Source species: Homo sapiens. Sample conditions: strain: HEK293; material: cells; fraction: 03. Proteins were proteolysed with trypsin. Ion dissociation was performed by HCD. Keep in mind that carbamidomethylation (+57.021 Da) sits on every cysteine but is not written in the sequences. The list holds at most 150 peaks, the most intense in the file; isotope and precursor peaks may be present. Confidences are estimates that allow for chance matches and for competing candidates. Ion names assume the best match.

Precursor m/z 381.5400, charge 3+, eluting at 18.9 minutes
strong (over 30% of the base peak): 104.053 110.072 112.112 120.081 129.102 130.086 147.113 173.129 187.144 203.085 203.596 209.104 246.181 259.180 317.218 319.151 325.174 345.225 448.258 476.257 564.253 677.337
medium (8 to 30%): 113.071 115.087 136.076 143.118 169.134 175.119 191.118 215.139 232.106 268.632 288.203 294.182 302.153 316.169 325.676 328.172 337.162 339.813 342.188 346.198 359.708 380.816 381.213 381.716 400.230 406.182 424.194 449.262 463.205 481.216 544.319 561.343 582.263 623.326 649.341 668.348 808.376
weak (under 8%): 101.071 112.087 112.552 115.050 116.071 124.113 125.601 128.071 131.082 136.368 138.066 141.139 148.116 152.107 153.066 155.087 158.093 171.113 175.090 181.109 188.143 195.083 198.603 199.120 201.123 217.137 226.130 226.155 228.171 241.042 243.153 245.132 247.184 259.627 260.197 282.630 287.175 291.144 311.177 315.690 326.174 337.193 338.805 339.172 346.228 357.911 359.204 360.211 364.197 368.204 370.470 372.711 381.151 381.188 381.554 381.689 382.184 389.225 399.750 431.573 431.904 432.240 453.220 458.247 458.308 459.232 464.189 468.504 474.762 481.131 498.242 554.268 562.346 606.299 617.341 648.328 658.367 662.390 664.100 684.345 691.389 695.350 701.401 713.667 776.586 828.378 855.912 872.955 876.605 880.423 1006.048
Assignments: 147.113 (y1) | 246.181 (y2) | 317.218 (y3) | 448.258 (y4) | 561.343 (y5) | 662.390 (y6) | 209.104 (b2) | 337.162 (b3) | 424.194 (b4) | 481.216 (b5) | 582.263 (b6) | 695.350 (b7) | 129.102 (y1-H2O) | 130.086 (y1-NH3) | 228.171 (y2-H2O) | 544.319 (y5-NH3) | 701.401 (y7-H2O) | 319.151 (b3-H2O) | 406.182 (b4-H2O) | 203.596 (b4-H2O²⁺) | 463.205 (b5-H2O) | 464.189 (b5-NH3) | 232.106 (b5-H2O²⁺) | 564.253 (b6-H2O) | 282.630 (b6-H2O²⁺) | 677.337 (b7-H2O) | 339.172 (b7-H2O²⁺) | 808.376 (b8-H2O) | 181.109 (a2) | 453.220 (a5) | 554.268 (a6) | 143.118 (internal AV-CO) | 171.113 (internal AV) | 175.090 (internal MA-CO) | 187.144 (internal TI-CO) | 203.085 (internal MA) | 215.139 (internal TI) | 217.137 (internal IM-CO) | 245.132 (internal IM) | 302.153 (internal MAV) | 316.169 (internal IMA) | 101.071 (imm(Q)) | 104.053 (imm(M)) | 110.072 (imm(H)) | 148.116 (y1 M+1) | 247.184 (y2 M+1) | 449.262 (y4 M+1) | 562.346 (y5 M+1)
Possible peptides: {"HAQSGTIMAVK": 0.99}
PTMs: none | Theoretical neutral mass: 1141.5914 Da | Mass error: +5.9 ppm | Backbone bonds with an ion: 9 of 10 | From protein: Dual specificity mitogen-activated protein kinase kinase 3 (MAP2K3, P46734) | Taxon: Homo sapiens | Residues whose order the peaks leave open: H1-A2